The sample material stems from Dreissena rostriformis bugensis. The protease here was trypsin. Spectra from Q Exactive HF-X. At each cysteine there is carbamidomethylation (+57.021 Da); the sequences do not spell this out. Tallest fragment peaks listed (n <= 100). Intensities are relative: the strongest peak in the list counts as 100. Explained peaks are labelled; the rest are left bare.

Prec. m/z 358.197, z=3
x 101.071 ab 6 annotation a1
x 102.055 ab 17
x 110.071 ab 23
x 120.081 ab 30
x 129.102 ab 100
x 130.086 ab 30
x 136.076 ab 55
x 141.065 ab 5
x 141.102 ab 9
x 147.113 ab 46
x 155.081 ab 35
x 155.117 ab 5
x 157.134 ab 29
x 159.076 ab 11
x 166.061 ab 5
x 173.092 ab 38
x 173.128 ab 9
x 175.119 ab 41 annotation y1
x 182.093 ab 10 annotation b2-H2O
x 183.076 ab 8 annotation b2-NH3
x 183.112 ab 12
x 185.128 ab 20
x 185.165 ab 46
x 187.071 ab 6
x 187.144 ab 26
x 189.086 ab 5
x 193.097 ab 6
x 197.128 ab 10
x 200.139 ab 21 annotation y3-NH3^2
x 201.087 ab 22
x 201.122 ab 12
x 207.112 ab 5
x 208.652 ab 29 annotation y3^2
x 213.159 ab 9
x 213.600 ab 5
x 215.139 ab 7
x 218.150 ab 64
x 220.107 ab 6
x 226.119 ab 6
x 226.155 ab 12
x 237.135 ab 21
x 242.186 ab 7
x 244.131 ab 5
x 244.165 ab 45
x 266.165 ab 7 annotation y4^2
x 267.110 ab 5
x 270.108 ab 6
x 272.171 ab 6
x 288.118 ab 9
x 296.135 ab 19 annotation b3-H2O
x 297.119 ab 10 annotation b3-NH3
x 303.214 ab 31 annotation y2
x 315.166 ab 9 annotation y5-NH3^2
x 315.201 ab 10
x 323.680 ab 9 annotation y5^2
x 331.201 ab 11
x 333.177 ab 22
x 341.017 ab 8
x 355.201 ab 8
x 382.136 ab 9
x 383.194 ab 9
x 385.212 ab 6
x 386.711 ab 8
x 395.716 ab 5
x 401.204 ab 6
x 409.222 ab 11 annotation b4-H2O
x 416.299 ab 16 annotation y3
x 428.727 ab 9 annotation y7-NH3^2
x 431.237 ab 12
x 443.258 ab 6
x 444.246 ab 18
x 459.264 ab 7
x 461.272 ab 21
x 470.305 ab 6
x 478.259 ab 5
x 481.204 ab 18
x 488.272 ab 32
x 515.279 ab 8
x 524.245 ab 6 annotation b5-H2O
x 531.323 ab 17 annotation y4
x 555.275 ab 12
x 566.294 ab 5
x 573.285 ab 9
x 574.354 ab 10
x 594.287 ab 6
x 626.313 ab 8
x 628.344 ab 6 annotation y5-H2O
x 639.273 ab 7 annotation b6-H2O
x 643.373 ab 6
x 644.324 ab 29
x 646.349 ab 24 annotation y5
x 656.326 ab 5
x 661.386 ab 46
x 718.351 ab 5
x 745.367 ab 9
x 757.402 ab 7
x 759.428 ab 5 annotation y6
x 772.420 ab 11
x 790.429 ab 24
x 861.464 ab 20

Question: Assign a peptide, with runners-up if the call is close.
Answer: QANLDDLKR (prob. 99%)

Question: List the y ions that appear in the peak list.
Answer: y1, y2, y3, y4, y5 and y6.

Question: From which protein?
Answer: Paramyosin (DPMN_112278, A0A9D4QQI0, Dreissena polymorpha), residues 231 to 239.

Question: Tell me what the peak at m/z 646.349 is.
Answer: The peak at m/z 646.349 is the ion y5, which here means the last 5 residues (DDLKR), charge 1+.